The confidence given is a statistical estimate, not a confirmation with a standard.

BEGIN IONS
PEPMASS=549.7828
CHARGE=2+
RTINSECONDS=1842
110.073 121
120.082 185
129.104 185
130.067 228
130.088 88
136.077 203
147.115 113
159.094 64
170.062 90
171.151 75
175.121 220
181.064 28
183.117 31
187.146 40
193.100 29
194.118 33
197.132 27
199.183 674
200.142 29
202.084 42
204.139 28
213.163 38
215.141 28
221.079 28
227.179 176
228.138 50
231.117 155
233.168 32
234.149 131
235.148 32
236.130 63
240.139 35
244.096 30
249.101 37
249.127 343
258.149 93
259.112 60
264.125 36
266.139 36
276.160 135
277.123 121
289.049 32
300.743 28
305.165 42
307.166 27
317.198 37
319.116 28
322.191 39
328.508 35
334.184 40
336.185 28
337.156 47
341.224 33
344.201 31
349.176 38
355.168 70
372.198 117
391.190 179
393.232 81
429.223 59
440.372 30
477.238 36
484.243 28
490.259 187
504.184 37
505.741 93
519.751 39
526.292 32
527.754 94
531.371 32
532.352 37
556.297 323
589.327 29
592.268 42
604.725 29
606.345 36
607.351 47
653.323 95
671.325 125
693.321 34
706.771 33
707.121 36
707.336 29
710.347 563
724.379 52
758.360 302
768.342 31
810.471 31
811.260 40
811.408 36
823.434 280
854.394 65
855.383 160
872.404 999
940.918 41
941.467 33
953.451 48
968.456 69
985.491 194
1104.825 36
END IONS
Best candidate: LLNSDYAFR (near certain, 99%)
Modifications: none | Calculated mass: 1097.5506 Da | Precursor mass error: +0.4 ppm | Backbone bonds with an ion: 8 of 8 | Protein match: GH21273p (BEST:LD29996, Q9VNA3) | Organism: Drosophila melanogaster | Residues the ladder does not order: none
Peak identities: 120.082 -> Imm-F | 136.077 -> Imm-Y | 175.121 -> y1 | 199.183 -> a2 | 227.179 -> b2 | 305.165 -> y2-NH3 | 322.191 -> y2 | 341.224 -> b3 | 393.232 -> y3 | 484.243 -> y8-H2O^2 | 556.297 -> y4 | 671.325 -> y5 | 758.360 -> y6 | 854.394 -> y7-H2O | 855.383 -> y7-NH3 | 872.404 -> y7 | 968.456 -> y8-NH3 | 985.491 -> y8

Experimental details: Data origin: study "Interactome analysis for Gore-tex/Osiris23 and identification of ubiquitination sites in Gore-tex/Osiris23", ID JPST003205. This one is from Drosophila melanogaster. The sample: strain: Schneider 2 (S2) cells; material: cultured cells; medium: Sf-900II serum-free medium. For digestion, trypsin was used.